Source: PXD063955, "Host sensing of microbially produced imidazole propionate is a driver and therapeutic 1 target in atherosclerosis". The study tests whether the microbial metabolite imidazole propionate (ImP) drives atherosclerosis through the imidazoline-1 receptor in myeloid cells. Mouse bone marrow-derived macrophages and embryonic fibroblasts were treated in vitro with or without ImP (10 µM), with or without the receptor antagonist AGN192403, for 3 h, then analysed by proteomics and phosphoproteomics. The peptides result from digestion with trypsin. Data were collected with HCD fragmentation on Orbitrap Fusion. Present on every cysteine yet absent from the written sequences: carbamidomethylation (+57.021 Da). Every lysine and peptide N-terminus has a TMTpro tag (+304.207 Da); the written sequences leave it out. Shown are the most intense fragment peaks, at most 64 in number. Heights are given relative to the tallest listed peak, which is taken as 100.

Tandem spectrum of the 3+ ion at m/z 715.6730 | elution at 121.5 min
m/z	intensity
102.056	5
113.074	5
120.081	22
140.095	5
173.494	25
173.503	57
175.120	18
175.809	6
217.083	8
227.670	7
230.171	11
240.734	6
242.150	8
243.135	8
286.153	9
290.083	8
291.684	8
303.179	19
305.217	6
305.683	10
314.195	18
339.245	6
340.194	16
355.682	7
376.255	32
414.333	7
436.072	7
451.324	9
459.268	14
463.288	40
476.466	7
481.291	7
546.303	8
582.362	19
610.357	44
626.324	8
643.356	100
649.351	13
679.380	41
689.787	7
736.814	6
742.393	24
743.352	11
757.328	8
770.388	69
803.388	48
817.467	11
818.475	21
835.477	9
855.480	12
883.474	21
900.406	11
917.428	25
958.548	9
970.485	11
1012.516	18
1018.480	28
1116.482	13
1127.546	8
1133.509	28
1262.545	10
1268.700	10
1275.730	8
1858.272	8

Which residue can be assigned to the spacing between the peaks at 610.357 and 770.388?
Observed 160.031, residue mass 160.031, matched to cysteine (C) with carbamidomethylation.

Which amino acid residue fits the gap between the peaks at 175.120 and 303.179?
Gap of 128.059 observed, consistent with residue mass 128.059 for glutamine (Q).

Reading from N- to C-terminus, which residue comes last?
R = arginine.

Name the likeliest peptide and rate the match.
  ASFCLEDTNCPSGVQR - 99%

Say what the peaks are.
ion	m/z
E immonium	102.056
F immonium	120.081
y1	175.120
internal DT	217.083
internal LE	243.135
y2-17	286.153
y2	303.179
intact tag	305.217
b1	376.255
y4	459.268
b2	463.288
y5	546.303
a3	582.362
b3	610.357
y6-17	626.324
y6	643.356
a4	742.393
b4	770.388
y7	803.388
a5	855.480
b5	883.474
y8-17	900.406
y8	917.428
b6	1012.516
y9	1018.480
y10-17	1116.482
b7	1127.546
y10	1133.509
y11	1262.545